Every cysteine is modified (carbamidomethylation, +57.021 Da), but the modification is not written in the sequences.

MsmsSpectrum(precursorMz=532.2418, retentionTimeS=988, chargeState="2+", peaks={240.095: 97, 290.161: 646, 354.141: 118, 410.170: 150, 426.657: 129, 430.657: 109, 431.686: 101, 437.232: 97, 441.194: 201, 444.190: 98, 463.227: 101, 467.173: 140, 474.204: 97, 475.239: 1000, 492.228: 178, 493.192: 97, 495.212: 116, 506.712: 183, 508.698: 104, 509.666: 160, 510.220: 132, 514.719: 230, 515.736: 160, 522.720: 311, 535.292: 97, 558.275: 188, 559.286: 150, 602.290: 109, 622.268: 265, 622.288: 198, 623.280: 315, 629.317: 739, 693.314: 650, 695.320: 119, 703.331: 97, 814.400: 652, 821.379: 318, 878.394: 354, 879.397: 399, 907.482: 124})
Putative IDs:
1. GQGQAM[Oxidation]WGGR (prob. 0.99)
Formula: C43H66N16O14S; Error: +2.4 ppm; Cleavages seen: 5 of 9; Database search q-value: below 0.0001; Taxon: Caulobacter vibrioides; Neutral mass: 1062.469 Da; Stretches of unproven order: G1-Q2, W7-R10
Fragment ions: 475.239 -> y4; 622.268 -> y5; 693.314 -> y6; 821.379 -> y7; 878.394 -> y8; 558.275 -> y5-CH4SO; 629.317 -> y6-CH4SO; 814.400 -> y8-CH4SO; 495.212 -> y9-NH3^2; 354.141 -> b4-NH3; 879.397 -> y8 M+1

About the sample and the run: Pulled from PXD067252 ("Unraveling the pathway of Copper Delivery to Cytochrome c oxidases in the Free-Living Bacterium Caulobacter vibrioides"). The sample was obtained from Caulobacter vibrioides NA1000. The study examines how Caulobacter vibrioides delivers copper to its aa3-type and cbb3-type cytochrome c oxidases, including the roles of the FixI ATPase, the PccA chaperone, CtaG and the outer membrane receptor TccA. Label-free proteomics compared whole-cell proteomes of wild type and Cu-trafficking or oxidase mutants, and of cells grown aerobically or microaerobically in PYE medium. Sample details: strain: NA1000; material: whole cells. Proteins were digested with trypsin. Source instrument: timsTOF Pro.